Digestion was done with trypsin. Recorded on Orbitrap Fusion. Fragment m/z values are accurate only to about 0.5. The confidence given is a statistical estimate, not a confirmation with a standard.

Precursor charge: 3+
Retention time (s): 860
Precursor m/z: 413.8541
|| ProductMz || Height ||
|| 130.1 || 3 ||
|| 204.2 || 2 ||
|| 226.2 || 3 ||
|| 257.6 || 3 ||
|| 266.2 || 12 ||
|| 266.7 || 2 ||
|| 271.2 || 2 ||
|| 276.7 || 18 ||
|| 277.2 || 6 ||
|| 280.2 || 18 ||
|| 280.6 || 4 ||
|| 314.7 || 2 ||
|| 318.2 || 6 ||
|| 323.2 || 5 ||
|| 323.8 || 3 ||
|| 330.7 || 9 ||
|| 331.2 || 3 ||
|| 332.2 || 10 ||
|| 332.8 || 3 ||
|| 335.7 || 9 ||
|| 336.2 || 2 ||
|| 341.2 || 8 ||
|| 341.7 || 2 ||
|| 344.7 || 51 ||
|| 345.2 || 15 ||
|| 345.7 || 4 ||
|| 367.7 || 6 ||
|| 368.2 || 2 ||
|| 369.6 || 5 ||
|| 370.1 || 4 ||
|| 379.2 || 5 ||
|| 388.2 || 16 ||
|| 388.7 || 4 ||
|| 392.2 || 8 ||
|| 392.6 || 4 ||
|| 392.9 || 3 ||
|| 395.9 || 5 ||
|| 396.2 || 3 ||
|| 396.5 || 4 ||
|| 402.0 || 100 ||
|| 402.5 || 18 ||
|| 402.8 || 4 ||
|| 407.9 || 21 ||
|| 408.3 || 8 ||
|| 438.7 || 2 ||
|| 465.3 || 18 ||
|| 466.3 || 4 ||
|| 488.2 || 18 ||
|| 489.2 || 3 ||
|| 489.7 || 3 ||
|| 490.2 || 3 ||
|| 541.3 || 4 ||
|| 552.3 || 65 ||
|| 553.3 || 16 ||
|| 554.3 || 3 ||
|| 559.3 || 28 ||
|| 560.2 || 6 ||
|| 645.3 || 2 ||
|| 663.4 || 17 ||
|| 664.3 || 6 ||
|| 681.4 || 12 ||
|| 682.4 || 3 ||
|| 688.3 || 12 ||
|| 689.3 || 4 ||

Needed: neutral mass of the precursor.
First m/z − 1.00728, then × 3: 1238.540 Da.

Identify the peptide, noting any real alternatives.
DKDEAESFNGK [firm]

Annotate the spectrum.
552.3 = y5, 344.7 = b6^2, 559.3 = b5, 407.9 = precursor-18^3, 488.2 = b4, 280.2 = b5^2, 276.7 = y5^2, 465.3 = y4, 663.4 = y6-18, 553.3 = y5+i, 388.2 = b7^2, 688.3 = b6, 681.4 = y6, 332.2 = y6-18^2, 335.7 = b6-18^2, 341.2 = y6^2 or b3-18, 560.2 = b5+i, 318.2 = y3, 466.3 = y4+i, 689.3 = b6+i, 489.2 = b4+i, 682.4 = y6+i, 226.2 = b2-18, 331.2 = a3, 204.2 = y2